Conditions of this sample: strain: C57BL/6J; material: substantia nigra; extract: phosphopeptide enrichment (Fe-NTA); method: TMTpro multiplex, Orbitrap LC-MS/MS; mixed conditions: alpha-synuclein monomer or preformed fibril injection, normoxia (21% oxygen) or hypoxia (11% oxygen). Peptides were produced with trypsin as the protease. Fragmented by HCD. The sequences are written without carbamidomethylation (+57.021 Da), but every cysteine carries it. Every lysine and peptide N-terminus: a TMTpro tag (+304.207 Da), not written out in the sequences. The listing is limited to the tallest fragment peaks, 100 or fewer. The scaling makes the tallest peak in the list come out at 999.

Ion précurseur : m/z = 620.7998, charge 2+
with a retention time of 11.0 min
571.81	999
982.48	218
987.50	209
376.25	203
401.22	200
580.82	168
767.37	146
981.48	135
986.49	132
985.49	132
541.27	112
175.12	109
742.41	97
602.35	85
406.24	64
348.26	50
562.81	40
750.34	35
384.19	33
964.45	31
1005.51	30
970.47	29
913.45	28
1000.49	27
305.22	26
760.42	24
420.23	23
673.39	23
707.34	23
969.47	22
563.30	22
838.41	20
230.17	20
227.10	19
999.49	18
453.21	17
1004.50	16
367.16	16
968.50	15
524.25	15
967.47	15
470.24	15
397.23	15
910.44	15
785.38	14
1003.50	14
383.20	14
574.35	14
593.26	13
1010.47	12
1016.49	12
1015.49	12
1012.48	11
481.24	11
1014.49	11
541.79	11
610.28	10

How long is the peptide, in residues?
8 amino acid residues.

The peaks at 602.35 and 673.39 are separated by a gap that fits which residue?
Spacing 71.04 -> alanine (A), residue mass 71.04.

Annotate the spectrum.
175.12 [y1], 401.22 [y3], 376.25 [b1], 602.35 [b3], 673.39 [b4], 383.20 [y3-H2O], 384.19 [y3-NH3], 470.24 [y4-H3PO4], 541.27 [y5-H3PO4], 767.37 [y7-H3PO4], 742.41 [b5-H3PO4], 968.50 [b7-H3PO4], 348.26 [a1], 574.35 [a3], 571.81 [prec-H3PO4 2+], 227.10 [int. PE], 305.22 [cleaved tag]

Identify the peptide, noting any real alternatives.
APEAS(ph)PER (confidence 99%)

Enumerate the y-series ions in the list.
y1 and y3.

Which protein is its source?
Protein dispatched homolog 2 (Disp2, Q8CIP5), residues 2 to 9.